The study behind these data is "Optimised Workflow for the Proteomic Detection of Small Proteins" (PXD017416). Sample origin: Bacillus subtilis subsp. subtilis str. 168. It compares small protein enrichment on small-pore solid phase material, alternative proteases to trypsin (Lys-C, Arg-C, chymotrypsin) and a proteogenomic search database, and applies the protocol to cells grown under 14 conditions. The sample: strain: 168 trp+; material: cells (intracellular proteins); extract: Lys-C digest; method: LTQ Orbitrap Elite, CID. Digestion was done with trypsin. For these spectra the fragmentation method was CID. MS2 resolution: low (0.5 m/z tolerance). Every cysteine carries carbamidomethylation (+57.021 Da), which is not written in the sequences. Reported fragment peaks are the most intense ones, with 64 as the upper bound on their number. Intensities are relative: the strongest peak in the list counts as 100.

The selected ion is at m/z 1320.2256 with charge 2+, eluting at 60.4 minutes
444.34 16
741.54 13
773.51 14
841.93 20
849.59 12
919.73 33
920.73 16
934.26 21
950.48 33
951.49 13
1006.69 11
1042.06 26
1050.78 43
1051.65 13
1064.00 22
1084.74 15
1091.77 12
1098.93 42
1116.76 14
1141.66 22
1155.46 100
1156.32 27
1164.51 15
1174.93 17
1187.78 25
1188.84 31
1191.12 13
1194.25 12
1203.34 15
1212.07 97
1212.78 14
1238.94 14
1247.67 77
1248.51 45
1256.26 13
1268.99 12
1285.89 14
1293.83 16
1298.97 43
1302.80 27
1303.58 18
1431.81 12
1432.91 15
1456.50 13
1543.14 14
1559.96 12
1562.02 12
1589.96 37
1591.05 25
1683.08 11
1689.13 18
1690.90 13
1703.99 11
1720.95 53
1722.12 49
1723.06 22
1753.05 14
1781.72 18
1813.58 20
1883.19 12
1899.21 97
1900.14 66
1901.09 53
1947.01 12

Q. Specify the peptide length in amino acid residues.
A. A total of 23 residues.

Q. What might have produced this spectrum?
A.
1. LAESLNLPLEQIMHMPQHILLAK [0.99]

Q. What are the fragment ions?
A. y4 at 444.34, y8 at 919.73, y9 +M at 1050.78, y10 +H at 1187.78, y12 +IM at 1431.81, y13 +Q at 1559.96, y14 +E at 1689.13, y16 +PL at 1899.21, y16²⁺ at 950.48, y17²⁺ +L at 1006.69, y18²⁺ +N at 1064.00, b7 at 741.54, b14 at 1589.96, b15 +M at 1720.95, b19²⁺ at 1098.93, b20²⁺ +L at 1155.46, b21²⁺ +L at 1212.07, b15-NH3 at 1703.99, a12 at 1293.83, y8 iso1 at 920.73, y9 iso1 at 1051.65, b14 iso1 at 1591.05, b15 iso1 at 1722.12, y16 iso1 at 1900.14

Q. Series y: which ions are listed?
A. y4, y8, y9, y10, y12, y13, y14, y16, y17 and y18.

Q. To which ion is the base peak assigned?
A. The signal at m/z 1155.46 corresponds to b20²⁺, namely the first 20 residues (LAESLNLPLEQIMHMPQHIL), charge 2+.

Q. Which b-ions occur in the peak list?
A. b7, b14, b15, b19, b20 and b21.